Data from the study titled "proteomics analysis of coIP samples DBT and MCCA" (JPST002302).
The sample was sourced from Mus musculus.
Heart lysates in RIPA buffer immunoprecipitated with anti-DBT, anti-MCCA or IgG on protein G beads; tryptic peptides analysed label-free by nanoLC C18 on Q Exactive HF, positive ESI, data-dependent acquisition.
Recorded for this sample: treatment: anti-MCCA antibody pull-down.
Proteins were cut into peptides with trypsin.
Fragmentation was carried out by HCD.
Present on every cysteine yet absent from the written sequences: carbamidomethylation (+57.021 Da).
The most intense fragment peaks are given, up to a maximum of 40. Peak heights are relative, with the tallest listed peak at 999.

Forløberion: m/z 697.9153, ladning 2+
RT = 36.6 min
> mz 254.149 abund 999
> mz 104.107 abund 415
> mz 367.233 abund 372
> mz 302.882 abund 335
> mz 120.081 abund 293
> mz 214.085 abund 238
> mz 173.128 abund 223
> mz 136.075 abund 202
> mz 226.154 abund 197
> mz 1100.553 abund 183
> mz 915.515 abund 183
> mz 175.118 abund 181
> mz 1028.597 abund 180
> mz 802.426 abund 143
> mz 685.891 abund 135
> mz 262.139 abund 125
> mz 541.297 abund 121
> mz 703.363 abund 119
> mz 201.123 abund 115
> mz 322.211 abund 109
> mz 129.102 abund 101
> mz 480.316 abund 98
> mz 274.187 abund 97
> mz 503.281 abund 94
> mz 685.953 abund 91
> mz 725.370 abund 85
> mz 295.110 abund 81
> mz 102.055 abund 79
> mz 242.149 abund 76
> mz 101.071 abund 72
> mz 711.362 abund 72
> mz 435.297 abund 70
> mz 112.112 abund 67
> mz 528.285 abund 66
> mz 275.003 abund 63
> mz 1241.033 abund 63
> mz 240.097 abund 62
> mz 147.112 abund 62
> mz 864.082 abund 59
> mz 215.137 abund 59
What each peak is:
  147.112 y1 +K
  262.139 y2 +D
  503.281 y5 +GAI
  703.363 y7 +AE
  802.426 y8 +V
  915.515 y9 +I
  1028.597 y10 +I
  254.149 b2 +[+26.0157]-LN
  367.233 b3 +I
  480.316 b4 +I
  129.102 y1-H2O
  112.112 a1
  226.154 a2
  242.149 internal GAI
  102.055 imm E
Peptide: [+26.0157]-LNIIIVAEGAIDK, 85%; anything else, 15%
PTMs: an acetaldehyde adduct on the N-terminus
Theoretical neutral mass: 1393.8181 Da
Mass error: -1.4 ppm
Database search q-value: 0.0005
From protein: ATP-dependent 6-phosphofructokinase, muscle type (Pfkm, P47857)
Protein's organism: Mus musculus
Precursor neutral mass: 1393.816 Da
Order not fixed by the main ion series: L1-N2, A7-E8, G9-I11